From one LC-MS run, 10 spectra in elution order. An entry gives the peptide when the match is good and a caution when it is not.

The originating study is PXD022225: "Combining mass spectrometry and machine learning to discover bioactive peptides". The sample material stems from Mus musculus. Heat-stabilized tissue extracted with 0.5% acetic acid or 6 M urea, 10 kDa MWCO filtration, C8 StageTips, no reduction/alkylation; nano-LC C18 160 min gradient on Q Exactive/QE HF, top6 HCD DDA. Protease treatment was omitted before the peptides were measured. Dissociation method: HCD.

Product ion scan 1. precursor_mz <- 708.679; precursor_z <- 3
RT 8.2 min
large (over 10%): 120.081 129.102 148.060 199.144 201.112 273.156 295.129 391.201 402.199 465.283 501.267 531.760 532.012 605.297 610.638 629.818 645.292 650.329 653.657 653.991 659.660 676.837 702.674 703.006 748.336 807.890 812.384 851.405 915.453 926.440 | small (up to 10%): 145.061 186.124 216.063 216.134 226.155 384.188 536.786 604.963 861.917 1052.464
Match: SGKEVKGEEKGENQNSKFE
Certainty: 0.99
Runners-up: none
Explained intensity: 52%; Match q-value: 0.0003; Order not shown by the fragments: S1-G2, G7-K10, G11-E12, N13-N15
Fragment matches: 295.129 (y2), 120.081 (immonium F), 703.006 (prec-NH3+++), 915.453 (b17++), 148.060 (y1), 748.336 (y13++), 402.199 (b4), 702.674 (prec-H2O+++), 501.267 (b5), 812.384 (y14++), 273.156 (b3), 926.440 (y16++), 629.818 (b12++), 807.890 (b15++), 851.405 (b16++), 536.786 (b10++), 216.134 (internal SK), 861.917 (y15++), 145.061 (b2), 384.188 (b4-H2O), 186.124 (internal GK), 1052.464 (y9)

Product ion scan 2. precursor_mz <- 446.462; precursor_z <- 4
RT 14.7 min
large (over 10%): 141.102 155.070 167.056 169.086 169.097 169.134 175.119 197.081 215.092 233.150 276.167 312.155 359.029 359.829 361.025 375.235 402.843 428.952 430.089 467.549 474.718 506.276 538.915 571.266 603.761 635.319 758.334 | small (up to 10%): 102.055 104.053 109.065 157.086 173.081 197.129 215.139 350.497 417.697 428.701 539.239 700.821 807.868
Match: APVDNRDHNEEMVTR
Certainty: 0.99
Runners-up: none
Explained intensity: 40%; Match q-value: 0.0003; Order not shown by the fragments: N5-E10
Fragment matches: 375.235 (y3), 506.276 (y4), 571.266 (y14+++), 276.167 (y2), 635.319 (y5), 141.102 (a2), 758.334 (y12++), 175.119 (y1), 169.097 (b2), 538.915 (y13+++), 467.549 (y11+++), 428.952 (y14++++ isotope), 312.155 (internal PVD), 104.053 (immonium M), 807.868 (y13++), 700.821 (y11++), 428.701 (y14++++), 102.055 (immonium E)

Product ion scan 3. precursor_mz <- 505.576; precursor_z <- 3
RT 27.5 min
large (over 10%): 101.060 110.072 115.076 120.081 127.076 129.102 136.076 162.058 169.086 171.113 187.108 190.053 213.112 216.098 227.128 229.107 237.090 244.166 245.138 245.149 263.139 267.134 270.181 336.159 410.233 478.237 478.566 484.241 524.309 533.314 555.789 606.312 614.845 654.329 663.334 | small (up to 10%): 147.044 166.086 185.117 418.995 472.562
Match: [+42.0106]-M[+15.9949]NTSFTRKSHTF
Certainty: 0.90
Runners-up: none
Explained intensity: 36%; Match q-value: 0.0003; Order not shown by the fragments: S4-H10
Fragment matches: 190.053 (b1), 663.334 (y11++), 120.081 (immonium F), 654.329 (y11-H2O++), 484.241 (prec-CH4SO+++), 555.789 (y9++), 606.312 (y10++), 110.072 (immonium H), 267.134 (y2), 162.058 (a1), 166.086 (y1)

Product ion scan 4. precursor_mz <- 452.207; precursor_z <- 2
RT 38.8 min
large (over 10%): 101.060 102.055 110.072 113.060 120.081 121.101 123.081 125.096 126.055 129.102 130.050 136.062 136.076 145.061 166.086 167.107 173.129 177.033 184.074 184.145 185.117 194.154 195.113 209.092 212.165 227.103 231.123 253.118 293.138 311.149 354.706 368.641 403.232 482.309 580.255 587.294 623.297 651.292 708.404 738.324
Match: ERM[+15.9949]FASF
Certainty: 0.60
Runners-up: none
Fragment matches: 120.081 (immonium F), 166.086 (y1), 253.118 (y2), 651.292 (b5), 102.055 (a1), 587.294 (b5-CH4SO), 738.324 (b6), 580.255 (b4), 623.297 (a5)

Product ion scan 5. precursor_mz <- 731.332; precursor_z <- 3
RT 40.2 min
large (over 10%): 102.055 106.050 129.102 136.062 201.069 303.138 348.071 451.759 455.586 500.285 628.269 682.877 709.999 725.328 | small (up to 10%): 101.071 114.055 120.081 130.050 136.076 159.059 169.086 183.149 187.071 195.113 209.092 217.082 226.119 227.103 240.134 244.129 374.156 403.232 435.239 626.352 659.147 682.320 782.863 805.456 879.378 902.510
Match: [+42.0106]-AERGGDGGEGERFNPGELRM[+15.9949]
Certainty: 0.60
Runners-up: none
Fragment matches: 709.999 (prec-CH4SO+++), 500.285 (y4-CH4SO), 102.055 (immonium E), 725.328 (prec-H2O+++), 628.269 (b6), 879.378 (b17++), 782.863 (y14++), 120.081 (immonium F), 435.239 (y3), 114.055 (b1)

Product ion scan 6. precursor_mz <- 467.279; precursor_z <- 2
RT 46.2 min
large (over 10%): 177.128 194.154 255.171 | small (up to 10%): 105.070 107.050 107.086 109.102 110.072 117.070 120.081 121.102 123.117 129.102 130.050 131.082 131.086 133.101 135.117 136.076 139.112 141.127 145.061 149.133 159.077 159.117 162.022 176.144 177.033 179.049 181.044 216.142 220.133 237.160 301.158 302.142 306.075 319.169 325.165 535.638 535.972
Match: unknown

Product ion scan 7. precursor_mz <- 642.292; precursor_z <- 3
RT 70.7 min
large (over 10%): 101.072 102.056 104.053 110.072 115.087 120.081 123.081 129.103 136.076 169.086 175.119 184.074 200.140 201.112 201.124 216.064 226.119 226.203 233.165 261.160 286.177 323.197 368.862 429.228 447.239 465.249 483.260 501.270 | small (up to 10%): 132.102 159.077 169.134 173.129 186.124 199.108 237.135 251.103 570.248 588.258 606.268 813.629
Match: no confident match

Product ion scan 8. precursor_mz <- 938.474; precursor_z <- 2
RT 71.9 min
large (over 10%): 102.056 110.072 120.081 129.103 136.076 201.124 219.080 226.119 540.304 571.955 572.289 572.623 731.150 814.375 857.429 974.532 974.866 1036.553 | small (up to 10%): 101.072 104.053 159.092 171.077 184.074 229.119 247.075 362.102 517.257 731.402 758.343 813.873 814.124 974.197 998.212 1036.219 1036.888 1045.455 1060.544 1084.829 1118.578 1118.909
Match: unknown

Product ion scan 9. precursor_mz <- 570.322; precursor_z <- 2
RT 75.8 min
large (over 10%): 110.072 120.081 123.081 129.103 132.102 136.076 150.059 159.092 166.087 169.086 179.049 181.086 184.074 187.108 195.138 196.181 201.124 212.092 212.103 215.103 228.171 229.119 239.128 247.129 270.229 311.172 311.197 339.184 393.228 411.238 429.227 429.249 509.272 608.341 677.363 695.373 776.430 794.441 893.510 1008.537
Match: VPTPNVSVVDL
Certainty: 0.98
Runners-up: none
Explained intensity: 38%; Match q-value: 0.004; Order not shown by the fragments: V1-N5
Fragment matches: 247.129 (y2), 132.102 (y1), 794.441 (b8), 1008.537 (b10), 893.510 (b9), 229.119 (y2-H2O), 509.272 (b5), 695.373 (b7), 776.430 (b8-H2O), 677.363 (b7-H2O), 311.172 (internal PNV), 608.341 (b6)

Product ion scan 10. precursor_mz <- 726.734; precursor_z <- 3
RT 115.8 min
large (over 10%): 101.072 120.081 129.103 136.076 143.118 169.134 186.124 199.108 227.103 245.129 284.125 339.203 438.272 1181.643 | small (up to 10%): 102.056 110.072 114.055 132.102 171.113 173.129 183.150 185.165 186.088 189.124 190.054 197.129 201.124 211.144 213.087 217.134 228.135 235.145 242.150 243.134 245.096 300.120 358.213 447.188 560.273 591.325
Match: SDPFIPLQVPDAPEKLIEGL
Certainty: 0.90
Runners-up: none
Explained intensity: 25%; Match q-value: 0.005; Order not shown by the fragments: S1-P3, P6-V9, P10-E18
Fragment matches: 120.081 (immonium F), 101.072 (immonium Q), 1181.643 (y11), 560.273 (b5), 132.102 (y1), 447.188 (b4), 102.056 (immonium E), 189.124 (y2), 171.113 (y2-H2O), 591.325 (y11++), 300.120 (b3)